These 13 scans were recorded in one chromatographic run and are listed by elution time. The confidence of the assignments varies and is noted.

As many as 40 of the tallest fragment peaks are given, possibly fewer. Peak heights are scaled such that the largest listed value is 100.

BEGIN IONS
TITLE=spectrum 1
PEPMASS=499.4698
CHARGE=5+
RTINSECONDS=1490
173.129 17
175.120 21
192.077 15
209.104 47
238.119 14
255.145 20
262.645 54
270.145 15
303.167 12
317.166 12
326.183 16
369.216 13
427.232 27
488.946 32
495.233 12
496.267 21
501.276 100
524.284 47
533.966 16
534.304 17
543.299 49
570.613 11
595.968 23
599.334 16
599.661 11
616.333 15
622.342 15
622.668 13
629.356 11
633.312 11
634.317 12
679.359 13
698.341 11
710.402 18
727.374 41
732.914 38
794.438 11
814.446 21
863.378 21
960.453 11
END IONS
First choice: AHSAQIAKPIRPGHYPASSPTAVH, probability 0.90
Mass error: +3.6 ppm
Bonds covered: 10 of 23
Precursor neutral mass: 2492.313 Da
Termini: one end was not made by the enzyme
Peak assignments: 255.15 -> y2, 326.18 -> y3, 427.23 -> y4, 524.28 -> y5, 262.65 -> y5++, 209.10 -> b2, 495.23 -> b5, 679.36 -> b7, 732.91 -> b14++, 488.95 -> b14+++, 814.45 -> b15++, 543.30 -> b15+++, 599.33 -> b17+++, 270.15 -> PTA internal, 369.22 -> PTAV internal

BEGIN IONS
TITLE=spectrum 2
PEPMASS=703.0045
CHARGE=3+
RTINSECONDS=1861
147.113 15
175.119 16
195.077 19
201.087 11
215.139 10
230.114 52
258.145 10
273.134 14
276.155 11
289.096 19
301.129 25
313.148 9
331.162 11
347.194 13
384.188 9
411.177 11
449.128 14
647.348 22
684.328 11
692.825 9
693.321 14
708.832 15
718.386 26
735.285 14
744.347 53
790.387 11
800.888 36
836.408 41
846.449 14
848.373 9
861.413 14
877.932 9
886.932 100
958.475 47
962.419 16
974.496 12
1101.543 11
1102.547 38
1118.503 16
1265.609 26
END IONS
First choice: TQTAIASEDM(cam)PNTLTEAEK, probability 0.15; or TQTAIASEDMPNTLTE(cam)AEK, probability 0.10; or TQTAIASE(cam)DMPNTLTEAEK, probability 0.05; or TQTAIASED(cam)MPNTLTEAEK, probability 0.05; or other, probability 0.65
The site of the modification is ambiguous.
Precursor neutral mass: 2105.992 Da
Peak assignments for the first candidate: 147.11 -> y1, 276.16 -> y2, 347.19 -> y3, 230.11 -> b2, 331.16 -> b3, 258.15 -> y2-H2O, 313.15 -> b3-H2O, 384.19 -> b4-H2O

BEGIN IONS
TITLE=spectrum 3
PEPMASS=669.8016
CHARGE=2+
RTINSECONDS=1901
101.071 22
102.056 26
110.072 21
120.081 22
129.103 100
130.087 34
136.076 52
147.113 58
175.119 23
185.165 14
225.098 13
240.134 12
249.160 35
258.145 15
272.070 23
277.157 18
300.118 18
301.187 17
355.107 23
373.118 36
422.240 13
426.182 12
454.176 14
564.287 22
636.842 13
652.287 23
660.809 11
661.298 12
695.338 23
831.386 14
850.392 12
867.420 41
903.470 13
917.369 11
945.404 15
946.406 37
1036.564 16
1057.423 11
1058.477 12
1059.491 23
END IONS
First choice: C(cam)Q(-nh3)TVSKDDFQK, probability 0.75; or other, probability 0.25
Precursor neutral mass: 1337.589 Da
Peak assignments: 147.11 -> y1, 422.24 -> y3, 652.29 -> y5, 867.42 -> y7, 272.07 -> b2, 373.12 -> b3, 917.37 -> b8, 129.10 -> y1-H2O, 130.09 -> y1-NH3, 258.15 -> y2-NH3, 850.39 -> y7-NH3, 355.11 -> b3-H2O, 454.18 -> b4-H2O, 101.07 -> imm(Q), 120.08 -> imm(F)

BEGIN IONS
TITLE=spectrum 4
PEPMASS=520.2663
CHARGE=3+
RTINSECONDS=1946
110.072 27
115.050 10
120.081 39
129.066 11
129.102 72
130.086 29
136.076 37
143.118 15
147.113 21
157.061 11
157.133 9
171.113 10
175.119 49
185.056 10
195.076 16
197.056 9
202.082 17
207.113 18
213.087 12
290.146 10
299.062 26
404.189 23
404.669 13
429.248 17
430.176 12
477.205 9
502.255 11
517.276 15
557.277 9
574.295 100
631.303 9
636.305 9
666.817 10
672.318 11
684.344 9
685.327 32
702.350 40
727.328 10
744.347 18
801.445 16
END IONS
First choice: TNE(me)KEQLQGLNDR, probability 0.35; or TNEKE(me)QLQGLNDR, probability 0.35; or TNEK(me)EQLQGLNDR, probability 0.10; or other, probability 0.20
The site of the modification is ambiguous.
Precursor neutral mass: 1557.777 Da
Peak assignments for the first candidate: 175.12 -> y1, 290.15 -> y2, 404.19 -> y3, 517.28 -> y4, 574.30 -> y5, 702.35 -> y6, 744.35 -> b6, 684.34 -> y6-H2O, 685.33 -> y6-NH3, 727.33 -> b6-NH3

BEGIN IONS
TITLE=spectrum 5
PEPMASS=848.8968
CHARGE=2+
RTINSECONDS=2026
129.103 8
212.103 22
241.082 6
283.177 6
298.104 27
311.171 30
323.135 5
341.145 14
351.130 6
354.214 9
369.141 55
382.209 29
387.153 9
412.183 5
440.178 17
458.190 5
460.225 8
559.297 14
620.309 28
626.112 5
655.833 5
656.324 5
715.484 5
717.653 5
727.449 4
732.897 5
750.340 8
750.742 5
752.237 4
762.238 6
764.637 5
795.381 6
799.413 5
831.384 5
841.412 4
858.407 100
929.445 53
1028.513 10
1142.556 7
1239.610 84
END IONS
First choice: unknown
Precursor neutral mass: 1695.779 Da

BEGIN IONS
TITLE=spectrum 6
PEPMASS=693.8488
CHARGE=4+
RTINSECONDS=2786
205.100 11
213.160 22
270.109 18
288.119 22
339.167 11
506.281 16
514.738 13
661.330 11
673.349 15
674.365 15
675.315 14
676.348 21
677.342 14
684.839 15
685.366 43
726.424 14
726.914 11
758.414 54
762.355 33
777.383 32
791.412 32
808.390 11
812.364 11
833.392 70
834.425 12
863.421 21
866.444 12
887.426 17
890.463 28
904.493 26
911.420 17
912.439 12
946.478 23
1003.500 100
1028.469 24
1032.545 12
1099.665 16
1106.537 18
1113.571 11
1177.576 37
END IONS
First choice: TMIVHDDVESEPAM(ox)TPSKEGTLIVR at M+1, probability 0.70; or other, probability 0.30
Precursor neutral mass: 2771.366 Da (M+1 peak)
Peak assignments: 1099.67 -> y10, 674.37 -> y12++, 758.41 -> y14++, 866.44 -> y16++, 812.36 -> b7, 911.42 -> b8, 833.39 -> b23+++, 205.10 -> a2, 270.11 -> EGT-H2O internal, 288.12 -> EGT internal

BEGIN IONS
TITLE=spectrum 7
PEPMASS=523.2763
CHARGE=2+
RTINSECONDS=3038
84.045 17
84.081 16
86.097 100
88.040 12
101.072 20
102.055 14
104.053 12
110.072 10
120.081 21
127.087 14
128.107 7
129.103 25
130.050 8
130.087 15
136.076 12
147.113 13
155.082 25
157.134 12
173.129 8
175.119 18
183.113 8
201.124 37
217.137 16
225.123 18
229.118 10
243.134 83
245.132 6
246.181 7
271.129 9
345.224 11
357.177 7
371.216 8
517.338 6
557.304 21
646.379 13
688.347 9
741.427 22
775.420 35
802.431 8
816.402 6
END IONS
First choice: (ac)-DIEEASLVK, probability 0.80; or other, probability 0.20
Precursor neutral mass: 1044.538 Da
Peak assignments: 147.11 -> y1, 246.18 -> y2, 517.34 -> y5, 646.38 -> y6, 775.42 -> y7, 271.13 -> b2, 129.10 -> y1-H2O, 130.09 -> y1-NH3, 130.05 -> a1, 243.13 -> a2, 173.13 -> SL-CO internal, 183.11 -> SL-H2O internal, 201.12 -> SL internal, 84.05 -> imm(E-H2O), 84.08 -> imm(K-NH3), 86.10 -> imm(L/I), 88.04 -> imm(D), 102.06 -> imm(E)

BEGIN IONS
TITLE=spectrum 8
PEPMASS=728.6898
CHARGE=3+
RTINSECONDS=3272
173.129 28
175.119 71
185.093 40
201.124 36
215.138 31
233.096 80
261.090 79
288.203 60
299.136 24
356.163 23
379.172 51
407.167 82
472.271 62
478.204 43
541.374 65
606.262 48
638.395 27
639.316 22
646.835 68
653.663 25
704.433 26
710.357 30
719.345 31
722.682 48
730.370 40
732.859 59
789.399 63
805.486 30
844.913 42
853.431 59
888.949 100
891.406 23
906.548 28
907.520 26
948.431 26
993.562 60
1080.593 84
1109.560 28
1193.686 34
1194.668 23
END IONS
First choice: unassigned
Precursor neutral mass: 2183.048 Da

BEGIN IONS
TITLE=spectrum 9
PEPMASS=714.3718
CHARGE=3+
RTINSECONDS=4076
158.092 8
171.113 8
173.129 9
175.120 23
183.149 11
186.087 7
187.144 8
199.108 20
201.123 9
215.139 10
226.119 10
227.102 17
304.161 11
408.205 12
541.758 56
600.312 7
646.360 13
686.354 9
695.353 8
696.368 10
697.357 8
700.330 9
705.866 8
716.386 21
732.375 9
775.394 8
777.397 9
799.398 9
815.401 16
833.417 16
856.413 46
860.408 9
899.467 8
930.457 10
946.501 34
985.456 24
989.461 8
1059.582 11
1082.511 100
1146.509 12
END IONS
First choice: AVGKDNFTLIPEGVN(-nh3)GIEER, probability 0.70; or other, probability 0.30
Precursor neutral mass: 2140.094 Da
Peak assignments: 175.12 -> y1, 304.16 -> y2, 700.33 -> y6, 799.40 -> y7, 856.41 -> y8, 985.46 -> y9, 1082.51 -> y10, 541.76 -> y10++, 171.11 -> b2, 732.38 -> b7, 833.42 -> b8, 946.50 -> b9, 1059.58 -> b10, 158.09 -> y1-NH3, 696.37 -> y13-H2O++, 815.40 -> b8-H2O, 408.21 -> b8-H2O++, 187.14 -> TL-CO internal, 199.11 -> PE-CO internal, 215.14 -> TL internal, 227.10 -> PE internal

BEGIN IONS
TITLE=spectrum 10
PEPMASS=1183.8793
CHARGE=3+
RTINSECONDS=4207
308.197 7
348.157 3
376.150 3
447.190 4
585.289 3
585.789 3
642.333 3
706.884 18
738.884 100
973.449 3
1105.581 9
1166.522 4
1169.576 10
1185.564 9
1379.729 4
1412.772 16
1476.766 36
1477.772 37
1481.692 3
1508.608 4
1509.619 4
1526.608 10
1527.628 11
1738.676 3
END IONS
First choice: SGQGGISTESDC(cam)AFEPDYAVPPLPVSEGM(ox)QHIR at M+2, probability 0.60; or other, probability 0.40
Precursor neutral mass: 3548.616 Da (M+2 peak)
Peak assignments: 973.45 -> y8, 1169.58 -> y10, 585.29 -> y10++, 1379.73 -> y12, 1476.77 -> y13, 738.88 -> y13++, 1526.61 -> b15, 1738.68 -> b17, 1105.58 -> y10-CH4SO, 1412.77 -> y13-CH4SO, 706.88 -> y13-CH4SO++, 1508.61 -> b15-H2O, 308.20 -> PPL internal, 348.16 -> AFE internal, 376.15 -> PDY internal, 447.19 -> PDYA internal, 585.79 -> y10++ isotope, 1477.77 -> y13 isotope, 1509.62 -> b15-H2O isotope

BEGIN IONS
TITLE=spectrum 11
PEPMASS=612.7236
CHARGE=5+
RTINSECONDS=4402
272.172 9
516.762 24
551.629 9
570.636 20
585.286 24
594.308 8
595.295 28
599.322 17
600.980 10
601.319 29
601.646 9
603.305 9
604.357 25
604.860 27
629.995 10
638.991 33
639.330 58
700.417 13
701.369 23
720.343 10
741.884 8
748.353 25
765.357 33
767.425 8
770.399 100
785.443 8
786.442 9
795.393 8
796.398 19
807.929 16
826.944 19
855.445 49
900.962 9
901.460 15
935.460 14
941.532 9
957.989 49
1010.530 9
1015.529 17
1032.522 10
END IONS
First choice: unassigned
Precursor neutral mass: 3058.582 Da

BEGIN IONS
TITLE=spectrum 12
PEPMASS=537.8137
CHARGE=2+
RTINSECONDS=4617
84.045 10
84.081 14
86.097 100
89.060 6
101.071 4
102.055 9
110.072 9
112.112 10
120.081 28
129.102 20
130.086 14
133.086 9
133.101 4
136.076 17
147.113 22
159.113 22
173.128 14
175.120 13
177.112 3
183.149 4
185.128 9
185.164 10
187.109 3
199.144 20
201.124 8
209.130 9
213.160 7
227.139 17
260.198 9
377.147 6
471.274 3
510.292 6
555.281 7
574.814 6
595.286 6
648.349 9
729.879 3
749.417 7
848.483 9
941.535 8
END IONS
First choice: (+26)-ISVNDFIIK, probability 0.85; or other, probability 0.15
Mass error: +0.7 ppm
Bonds covered: 5 of 8
Precursor neutral mass: 1073.613 Da
Peak assignments: 147.11 -> y1, 260.20 -> y2, 749.42 -> y6, 848.48 -> y7, 227.14 -> b2, 555.28 -> b5, 129.10 -> y1-H2O, 130.09 -> y1-NH3, 209.13 -> b2-H2O, 112.11 -> a1, 199.14 -> a2, 159.11 -> SV-CO internal, 187.11 -> SV internal, 377.15 -> NDF internal, 84.08 -> imm(K-NH3), 86.10 -> imm(L/I), 120.08 -> imm(F)

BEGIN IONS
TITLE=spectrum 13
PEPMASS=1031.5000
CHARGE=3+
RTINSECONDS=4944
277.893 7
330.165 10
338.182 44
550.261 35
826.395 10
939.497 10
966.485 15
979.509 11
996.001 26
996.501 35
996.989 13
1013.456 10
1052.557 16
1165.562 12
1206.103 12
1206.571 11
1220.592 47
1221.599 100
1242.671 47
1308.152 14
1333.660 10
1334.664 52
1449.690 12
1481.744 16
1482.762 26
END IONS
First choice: TDLM(ox)GFGYSLPDQNKGNNALLYIPDYR at M+1, probability 0.90
Bonds covered: 8 of 26
Protein: Roundabout guidance receptor 2 (Robo2, A0AAQ4VMV1)
Precursor neutral mass: 3091.478 Da (M+1 peak)
Peak assignments: 338.18 -> y2, 550.26 -> y4, 826.40 -> y6, 939.50 -> y7, 996.00 -> y17++, 1206.10 -> y21++, 1308.15 -> y23++, 330.17 -> b3, 1334.66 -> y11-NH3, 1206.57 -> b22-NH3++, 996.50 -> y17++ isotope

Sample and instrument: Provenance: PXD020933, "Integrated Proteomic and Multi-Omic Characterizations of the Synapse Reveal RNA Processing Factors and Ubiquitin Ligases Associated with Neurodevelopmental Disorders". Species in the dataset: Homo sapiens and Mus musculus. The study maps the composition of the excitatory synapse by proteomics of postsynaptic density (PSD) preparations from human iPSC-derived induced neurons and third-trimester fetal human cortex. It also maps the interactors of the neurodevelopmental disorder proteins CUL3 and DDX3X by immunoprecipitation from adult mouse cortex, with IgG as control. Conditions of this sample: strain: hiPSC-derived induced neurons; material: induced neurons; time: 3 weeks; extract: postsynaptic density fraction. Digested with trypsin. Mass spectrometer Q Exactive, fragmentation HCD.